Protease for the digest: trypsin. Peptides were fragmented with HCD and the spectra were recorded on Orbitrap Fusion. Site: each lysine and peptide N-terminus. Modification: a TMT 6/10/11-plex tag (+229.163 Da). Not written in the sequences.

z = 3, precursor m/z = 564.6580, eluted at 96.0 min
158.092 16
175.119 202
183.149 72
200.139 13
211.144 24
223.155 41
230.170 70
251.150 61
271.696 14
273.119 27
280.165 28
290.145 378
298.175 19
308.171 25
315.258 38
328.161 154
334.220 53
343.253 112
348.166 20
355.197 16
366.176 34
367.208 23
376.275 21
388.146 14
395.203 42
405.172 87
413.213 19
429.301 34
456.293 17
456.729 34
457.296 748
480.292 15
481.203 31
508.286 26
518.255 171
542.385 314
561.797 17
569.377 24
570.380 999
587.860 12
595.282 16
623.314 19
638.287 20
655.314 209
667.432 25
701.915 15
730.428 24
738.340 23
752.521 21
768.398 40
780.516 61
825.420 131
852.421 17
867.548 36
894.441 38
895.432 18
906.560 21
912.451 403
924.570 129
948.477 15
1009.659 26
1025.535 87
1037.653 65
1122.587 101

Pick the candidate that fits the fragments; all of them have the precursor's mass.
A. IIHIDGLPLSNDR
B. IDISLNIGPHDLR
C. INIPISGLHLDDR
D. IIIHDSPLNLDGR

Final answer: C, INIPISGLHLDDR.

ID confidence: firm, 99%
Matched peaks: [(175.12, "y1"), (290.15, "y2"), (405.17, "y3"), (518.26, "y4"), (655.31, "y5"), (328.16, "y5^2+"), (768.40, "y6"), (825.42, "y7"), (413.21, "y7^2+"), (912.45, "y8"), (456.73, "y8^2+"), (1025.54, "y9"), (1122.59, "y10"), (561.80, "y10^2+"), (343.25, "b1"), (457.30, "b2"), (570.38, "b3"), (667.43, "b4"), (780.52, "b5"), (867.55, "b6"), (924.57, "b7"), (1037.65, "b8"), (587.86, "b9^2+"), (701.92, "b11^2+"), (158.09, "y1-NH3"), (273.12, "y2-NH3"), (388.15, "y3-NH3"), (638.29, "y5-NH3"), (894.44, "y8-H2O"), (895.43, "y8-NH3"), (906.56, "b7-H2O"), (315.26, "a1"), (429.30, "a2"), (542.39, "a3"), (752.52, "a5"), (1009.66, "a8"), (183.15, "internal IP-CO"), (211.14, "internal IP"), (223.16, "internal LH-CO"), (251.15, "internal LH"), (280.17, "internal PIS-H2O"), (298.18, "internal PIS"), (308.17, "internal GLH"), (355.20, "internal PISG"), (366.18, "internal HLD"), (395.20, "internal SGLH"), (481.20, "internal HLDD"), (230.17, "intact tag")]